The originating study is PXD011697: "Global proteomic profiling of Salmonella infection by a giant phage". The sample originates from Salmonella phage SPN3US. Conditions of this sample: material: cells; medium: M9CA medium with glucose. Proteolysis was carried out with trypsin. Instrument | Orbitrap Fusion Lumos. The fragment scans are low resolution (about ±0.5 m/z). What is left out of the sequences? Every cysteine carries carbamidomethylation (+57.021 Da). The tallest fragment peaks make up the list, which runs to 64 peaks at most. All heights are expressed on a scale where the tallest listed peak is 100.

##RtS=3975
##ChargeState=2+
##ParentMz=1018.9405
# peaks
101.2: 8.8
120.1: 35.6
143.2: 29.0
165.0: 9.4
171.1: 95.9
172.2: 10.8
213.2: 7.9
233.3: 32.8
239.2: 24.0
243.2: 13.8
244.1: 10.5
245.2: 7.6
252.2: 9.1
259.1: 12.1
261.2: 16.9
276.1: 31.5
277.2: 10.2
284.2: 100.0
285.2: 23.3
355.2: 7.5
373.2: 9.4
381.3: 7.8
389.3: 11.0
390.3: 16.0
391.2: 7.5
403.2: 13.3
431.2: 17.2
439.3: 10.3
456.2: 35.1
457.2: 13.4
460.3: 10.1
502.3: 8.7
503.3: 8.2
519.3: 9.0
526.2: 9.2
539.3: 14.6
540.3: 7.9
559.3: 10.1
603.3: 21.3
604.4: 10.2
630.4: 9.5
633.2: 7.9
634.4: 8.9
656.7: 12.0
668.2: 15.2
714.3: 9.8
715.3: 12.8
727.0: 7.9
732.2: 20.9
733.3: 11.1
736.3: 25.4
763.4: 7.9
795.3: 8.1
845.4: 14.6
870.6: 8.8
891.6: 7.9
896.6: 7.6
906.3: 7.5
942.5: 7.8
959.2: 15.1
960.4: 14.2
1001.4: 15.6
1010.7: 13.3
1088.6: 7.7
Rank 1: AVLFQNEM(ox)ENLEM(ox)HNEG, confident, 99%
Modifications: oxidation on M8 and oxidation on M13
Elemental formula: C84H129N23O32S2
Theoretical neutral mass: 2035.8615 Da
Explained intensity: 47%
Cleavages seen: 10 of 16
Measured neutral mass: 2035.866 Da
Order not shown by the fragments: A1-V2, N6-M8, H14-G17
Peak annotations: 120.1 -> imm(F), 143.2 -> a_2, 171.1 -> b_2, 284.2 -> b_3, 403.2 -> a_4, 431.2 -> b_4, 456.2 -> y_4, 457.2 -> y_4 M+1, 559.3 -> b_5, 603.3 -> y_5, 604.4 -> y_5 M+1, 714.3 -> y_6-H2O, 715.3 -> y_6-NH3, 732.2 -> y_6, 733.3 -> y_6 M+1, 845.4 -> y_7, 942.5 -> y_8-NH3, 959.2 -> y_8, 1088.6 -> y_9